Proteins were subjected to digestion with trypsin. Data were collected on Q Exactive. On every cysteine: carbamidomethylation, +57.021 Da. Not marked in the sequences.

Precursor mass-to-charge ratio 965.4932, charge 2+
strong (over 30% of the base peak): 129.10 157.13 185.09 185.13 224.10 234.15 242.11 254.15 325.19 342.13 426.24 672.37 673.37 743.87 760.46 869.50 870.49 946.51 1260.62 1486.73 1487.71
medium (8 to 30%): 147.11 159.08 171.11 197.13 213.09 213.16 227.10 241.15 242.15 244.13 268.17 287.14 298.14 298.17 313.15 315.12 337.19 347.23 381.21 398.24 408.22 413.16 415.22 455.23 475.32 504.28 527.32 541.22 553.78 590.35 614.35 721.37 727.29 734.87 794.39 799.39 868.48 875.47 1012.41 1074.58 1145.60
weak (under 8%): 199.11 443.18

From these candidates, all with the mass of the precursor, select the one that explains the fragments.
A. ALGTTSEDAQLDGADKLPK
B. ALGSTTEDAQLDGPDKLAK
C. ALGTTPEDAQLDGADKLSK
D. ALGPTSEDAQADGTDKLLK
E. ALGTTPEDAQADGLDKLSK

Result: E, ALGTTPEDAQADGLDKLSK. Compare the matched b and y ions: 6 for A, 3 for B, 14 for C, 3 for D and 16 for E.

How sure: 99%
Peak annotations: 129.10 y1-18; 147.11 y1; 157.13 a2; 159.08 internal-GT; 171.11 internal-LG; 185.13 b2; 199.11 internal-TP; 227.10 internal-PE; 234.15 y2; 242.15 b3; 244.13 internal-DK; 325.19 b4-18; 342.13 internal-PED; 347.23 y3; 413.16 internal-PEDA; 426.24 b5-18; 443.18 internal-TPED; 475.32 y4; 541.22 internal-PEDAQ; 590.35 y5; 734.87 y14-18^2; 743.87 y14^2; 760.46 y7; 794.39 y15^2; 875.47 y8; 946.51 y9; 1074.58 y10; 1145.60 y11; 1260.62 y12; 1486.73 y14